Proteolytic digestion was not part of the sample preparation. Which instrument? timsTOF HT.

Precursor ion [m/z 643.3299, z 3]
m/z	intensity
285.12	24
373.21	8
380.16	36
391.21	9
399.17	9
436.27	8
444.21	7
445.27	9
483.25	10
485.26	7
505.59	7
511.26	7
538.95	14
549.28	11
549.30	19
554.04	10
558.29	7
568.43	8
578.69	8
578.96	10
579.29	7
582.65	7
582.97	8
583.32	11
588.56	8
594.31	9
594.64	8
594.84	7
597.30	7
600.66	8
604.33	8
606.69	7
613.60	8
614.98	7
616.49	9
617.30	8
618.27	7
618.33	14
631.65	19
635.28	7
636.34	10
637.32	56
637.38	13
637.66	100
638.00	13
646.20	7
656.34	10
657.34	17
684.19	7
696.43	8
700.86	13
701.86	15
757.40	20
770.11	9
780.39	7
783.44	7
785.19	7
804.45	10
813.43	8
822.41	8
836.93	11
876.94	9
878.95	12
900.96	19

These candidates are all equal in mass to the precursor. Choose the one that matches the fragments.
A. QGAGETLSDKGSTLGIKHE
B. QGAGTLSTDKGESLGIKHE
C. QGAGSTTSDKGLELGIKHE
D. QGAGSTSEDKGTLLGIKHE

Option B. For the b and y ions, the match counts are 4 for A, 9 for B, 3 for C and 3 for D.

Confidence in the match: 99%
Fragment assignments: 285.12 -> y2 | 436.27 -> int GIKH | 485.26 -> y9 2+ | 511.26 -> b6-NH3 | 549.30 -> y10 2+ | 583.32 -> y5 | 597.30 -> b7-H2O | 637.32 -> prec-H2O 3+ | 637.66 -> prec-NH3 3+ | 657.34 -> y12 2+ | 700.86 -> y13 2+ | 701.86 -> b15 2+ | 757.40 -> y14 2+ | 783.44 -> y7 | 813.43 -> b17-H2O 2+